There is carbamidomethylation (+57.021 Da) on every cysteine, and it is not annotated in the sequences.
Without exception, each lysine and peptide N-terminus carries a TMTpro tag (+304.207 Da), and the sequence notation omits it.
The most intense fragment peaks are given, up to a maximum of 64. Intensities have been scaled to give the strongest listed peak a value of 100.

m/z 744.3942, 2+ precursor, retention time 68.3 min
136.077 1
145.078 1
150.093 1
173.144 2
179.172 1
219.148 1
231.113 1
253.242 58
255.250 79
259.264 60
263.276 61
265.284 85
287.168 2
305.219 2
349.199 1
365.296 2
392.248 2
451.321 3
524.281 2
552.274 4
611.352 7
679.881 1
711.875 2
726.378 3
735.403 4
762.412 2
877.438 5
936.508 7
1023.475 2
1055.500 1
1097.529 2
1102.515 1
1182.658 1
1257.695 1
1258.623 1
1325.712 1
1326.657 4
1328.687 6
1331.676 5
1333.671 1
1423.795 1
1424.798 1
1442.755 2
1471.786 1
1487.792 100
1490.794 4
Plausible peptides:
1) SCPLDCK 60%
Measured neutral mass: 1486.774 Da
Assigned peaks: {"b1": 392.248, "y1": 451.321, "a2": 524.281, "b2": 552.274, "y2": 611.352, "y3": 726.378, "prec-H2O 2+": 735.403, "b4": 762.412, "b5": 877.438, "y5": 936.508, "prec": 1487.792}

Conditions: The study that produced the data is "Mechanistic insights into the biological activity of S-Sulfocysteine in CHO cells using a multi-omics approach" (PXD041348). Source species: Cricetulus griseus. The sample: run type: fraction series; strain: CHO-K1 GS; material: cells; extract: tryptic peptides, high pH reversed-phase fraction; fraction: fraction 2. Digest: trypsin. Instrument | timsTOF Pro.